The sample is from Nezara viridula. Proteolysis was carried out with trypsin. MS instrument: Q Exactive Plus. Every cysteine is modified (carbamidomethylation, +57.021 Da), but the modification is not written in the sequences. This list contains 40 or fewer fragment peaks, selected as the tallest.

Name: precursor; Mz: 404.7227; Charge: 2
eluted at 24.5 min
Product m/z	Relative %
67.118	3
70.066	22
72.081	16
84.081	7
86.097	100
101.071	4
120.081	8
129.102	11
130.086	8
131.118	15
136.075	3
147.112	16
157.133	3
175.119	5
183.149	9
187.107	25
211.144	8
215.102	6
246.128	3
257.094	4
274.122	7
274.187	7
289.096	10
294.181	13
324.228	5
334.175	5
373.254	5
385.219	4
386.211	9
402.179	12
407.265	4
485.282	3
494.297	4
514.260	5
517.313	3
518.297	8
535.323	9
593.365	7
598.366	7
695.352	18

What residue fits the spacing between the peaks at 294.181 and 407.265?
gap=113.084; residue=leucine or isoleucine (L/I); residue mass=113.084

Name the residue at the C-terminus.
Lysine (K).

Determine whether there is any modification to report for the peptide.
Modifications to report: none.

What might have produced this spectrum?
SWAGLFK (0.95)

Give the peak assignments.
86.097 → L/I immonium
147.112 → y1
294.181 → y2
402.179 → b4
129.102 → y1-H2O
535.323 → y5
120.081 → F immonium
130.086 → y1-NH3
518.297 → y5-NH3
274.122 → b2
84.081 → K-NH3 immonium
407.265 → y3

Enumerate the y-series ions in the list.
y1, y2, y3 and y5.

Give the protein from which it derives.
ubiquitinyl hydrolase 1 (NEZAVI_LOCUS9643, A0A9P0HEP4), residues 314 to 320.

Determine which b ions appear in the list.
b2 and b4.